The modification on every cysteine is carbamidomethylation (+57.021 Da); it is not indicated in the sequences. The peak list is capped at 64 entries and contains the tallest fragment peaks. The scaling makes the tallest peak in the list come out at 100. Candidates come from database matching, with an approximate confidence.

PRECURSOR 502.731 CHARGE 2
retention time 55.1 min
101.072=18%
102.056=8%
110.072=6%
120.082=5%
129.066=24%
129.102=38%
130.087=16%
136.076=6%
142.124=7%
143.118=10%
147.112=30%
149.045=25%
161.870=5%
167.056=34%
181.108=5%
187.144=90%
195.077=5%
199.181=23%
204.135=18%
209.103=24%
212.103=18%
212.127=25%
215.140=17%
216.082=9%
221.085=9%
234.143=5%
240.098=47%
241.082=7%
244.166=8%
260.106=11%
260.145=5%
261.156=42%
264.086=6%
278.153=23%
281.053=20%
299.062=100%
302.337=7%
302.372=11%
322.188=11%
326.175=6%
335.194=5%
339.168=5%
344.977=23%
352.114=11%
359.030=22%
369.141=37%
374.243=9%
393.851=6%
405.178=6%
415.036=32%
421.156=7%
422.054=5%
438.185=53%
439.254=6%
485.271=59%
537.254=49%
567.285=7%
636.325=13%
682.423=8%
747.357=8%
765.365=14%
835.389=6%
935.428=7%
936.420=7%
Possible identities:
1. [Gln->pyro-Glu]-QQEVVCMK, probability 99%
Modified residues: cyclisation to pyroglutamate on the N-terminus
Bonds covered: 6 of 7
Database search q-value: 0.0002
Protein match: Dolichyl-phosphate-mannose--protein mannosyltransferase 2 (PMT2, P31382)
Residues the ladder does not order: Q1-Q2
Ions assigned: {"101.07": "immonium Q", "102.06": "immonium E", "129.10": "y1-H2O", "130.09": "y1-NH3", "147.11": "y1", "212.10": "a2", "240.10": "b2", "260.15": "y2-H2O", "278.15": "y2", "352.11": "b3-NH3", "369.14": "b3", "421.16": "y3-NH3", "438.19": "y3", "537.25": "y4", "567.29": "b5", "636.33": "y5", "747.36": "y6-H2O", "765.37": "y6"}

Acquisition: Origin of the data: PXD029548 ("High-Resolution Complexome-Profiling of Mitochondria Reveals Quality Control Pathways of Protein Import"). Taxon: Saccharomyces cerevisiae. The peptides come from proteins digested with trypsin. MS/MS acquired on Orbitrap Exploris 480.